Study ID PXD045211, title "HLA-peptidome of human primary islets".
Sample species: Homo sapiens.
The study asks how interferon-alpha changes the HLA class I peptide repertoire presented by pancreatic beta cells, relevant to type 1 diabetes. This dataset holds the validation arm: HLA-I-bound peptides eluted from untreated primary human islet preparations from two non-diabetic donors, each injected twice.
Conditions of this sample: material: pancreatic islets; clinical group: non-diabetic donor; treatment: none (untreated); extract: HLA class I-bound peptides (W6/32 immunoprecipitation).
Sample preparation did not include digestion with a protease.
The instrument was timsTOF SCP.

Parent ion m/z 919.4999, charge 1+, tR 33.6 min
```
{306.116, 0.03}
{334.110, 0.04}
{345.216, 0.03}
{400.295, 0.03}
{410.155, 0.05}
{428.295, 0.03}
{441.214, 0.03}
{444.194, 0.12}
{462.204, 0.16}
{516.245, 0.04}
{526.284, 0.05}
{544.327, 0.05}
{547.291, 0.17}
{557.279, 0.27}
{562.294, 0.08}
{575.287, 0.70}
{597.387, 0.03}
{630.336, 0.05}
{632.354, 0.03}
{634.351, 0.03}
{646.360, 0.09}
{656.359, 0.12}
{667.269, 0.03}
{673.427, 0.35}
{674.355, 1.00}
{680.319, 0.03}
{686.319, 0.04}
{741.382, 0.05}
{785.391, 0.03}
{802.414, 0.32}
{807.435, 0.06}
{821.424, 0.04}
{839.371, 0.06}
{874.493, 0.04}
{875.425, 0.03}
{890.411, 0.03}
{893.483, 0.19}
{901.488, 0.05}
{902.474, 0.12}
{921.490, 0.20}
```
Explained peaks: 345.216 (y3), 673.427 (y6), 334.110 (b3), 462.204 (b4), 575.287 (b5), 674.355 (b6), 802.414 (b7), 444.194 (b4-18), 557.279 (b5-18), 785.391 (b7-17), 306.116 (a3), 547.291 (a5), 646.360 (a6), 901.488 (precursor-18), 902.474 (precursor-17), 428.295 (SKIV internal)
Best match: MDSKIVQV
Match probability: 99%
Elemental formula: C39H70N10O13S; Precursor error: +8.9 ppm; Neutral mass: 918.493 Da; Residues the ladder does not order: M1-D2